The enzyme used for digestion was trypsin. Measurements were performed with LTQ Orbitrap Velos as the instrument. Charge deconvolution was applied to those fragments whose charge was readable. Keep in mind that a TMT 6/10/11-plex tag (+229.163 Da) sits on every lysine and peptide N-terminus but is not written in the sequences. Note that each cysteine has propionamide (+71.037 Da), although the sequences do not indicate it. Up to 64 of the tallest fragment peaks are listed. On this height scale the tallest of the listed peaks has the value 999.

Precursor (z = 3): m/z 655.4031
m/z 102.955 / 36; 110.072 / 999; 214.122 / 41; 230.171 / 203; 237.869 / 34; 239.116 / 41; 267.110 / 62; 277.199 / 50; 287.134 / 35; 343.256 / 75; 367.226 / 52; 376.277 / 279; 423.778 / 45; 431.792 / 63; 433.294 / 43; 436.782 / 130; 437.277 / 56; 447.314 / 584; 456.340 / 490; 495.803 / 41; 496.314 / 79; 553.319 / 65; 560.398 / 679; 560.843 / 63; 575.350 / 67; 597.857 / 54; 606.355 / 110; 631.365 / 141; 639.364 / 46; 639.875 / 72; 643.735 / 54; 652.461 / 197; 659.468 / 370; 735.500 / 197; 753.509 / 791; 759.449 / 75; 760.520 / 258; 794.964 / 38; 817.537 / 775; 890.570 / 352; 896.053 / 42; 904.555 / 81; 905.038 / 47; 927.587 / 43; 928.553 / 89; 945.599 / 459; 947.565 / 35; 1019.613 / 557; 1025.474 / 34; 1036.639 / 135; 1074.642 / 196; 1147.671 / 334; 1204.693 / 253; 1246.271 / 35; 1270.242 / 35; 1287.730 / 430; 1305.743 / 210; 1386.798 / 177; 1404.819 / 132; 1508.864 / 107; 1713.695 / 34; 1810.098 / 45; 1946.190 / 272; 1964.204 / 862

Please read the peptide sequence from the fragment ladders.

The precursor's neutral mass is 1963.187 Da, given m/z 655.4031 and charge 3+.

In the y series, reading runs from the C-terminus and begins at water plus a proton (19.018):
y1 376.277: +357.259 = K(+229.16)
y2 447.314: +71.037 = A
y3 560.398: +113.084 = L/I
y4 659.468: +99.070 = V
y5 760.520: +101.052 = T
y6 817.537: +57.017 = G
y7 945.599: +128.062 = Q
y8 1074.642: +129.043 = E
y(n) 1508.864: +434.222 = unidentified residues
What remains between the final y ion and the whole peptide (MH+)? 455.33 = a mass that would fit L/I + L/I, after taking off the terminal +229.16

b series read N-terminus first; origin at a proton (1.007):
b1 343.256: +342.249 = L/I with the terminal +229.16
b2 456.340: +113.084 = L/I
b4 652.461: +196.121 = possibly P + V
b5 753.509: +101.048 = T
b6 890.570: +137.061 = H
b7 1019.613: +129.043 = E
b8 1147.671: +128.058 = Q
b9 1204.693: +57.022 = G
b10 1305.743: +101.050 = T
b11 1404.819: +99.076 = V
Between the last b ion and the whole peptide (MH+ - H2O): 541.37 = unidentified residues

Sequence with mass gaps: LL[196.121 Da]THEQGTVLAK. Read L as L or I.

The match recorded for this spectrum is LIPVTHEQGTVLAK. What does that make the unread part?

196.121 = PV (calculated 196.121)
Its calculated mass is 1963.187 Da, and the precursor gives 1963.187.

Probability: 99%
What each peak is: 110.07 [imm(H)], 1964.20 [p], 753.51 [b5], 817.54 [y6], 560.40 [y3], 447.31 [y2], 1019.61 [b7], 456.34 [b2], 945.60 [y7], 1287.73 [b10-H2O], 659.47 [y4], 890.57 [b6], 1147.67 [b8], 376.28 [y1], 760.52 [y5], 1204.69 [b9], 1305.74 [b10], 230.17 [intact tag], 652.46 [b4], 735.50 [b5-H2O], 1074.64 [y8], 1386.80 [b11-H2O], 1404.82 [b11], 436.78 [b6-H2O^2], 606.36 [y9^2], 1508.86 [y12], 343.26 [b1], 759.45 [b12^2], 267.11 [HE internal], 927.59 [y7-H2O], 239.12 [TH internal], 794.96 [b13^2], 287.13 [QGT internal]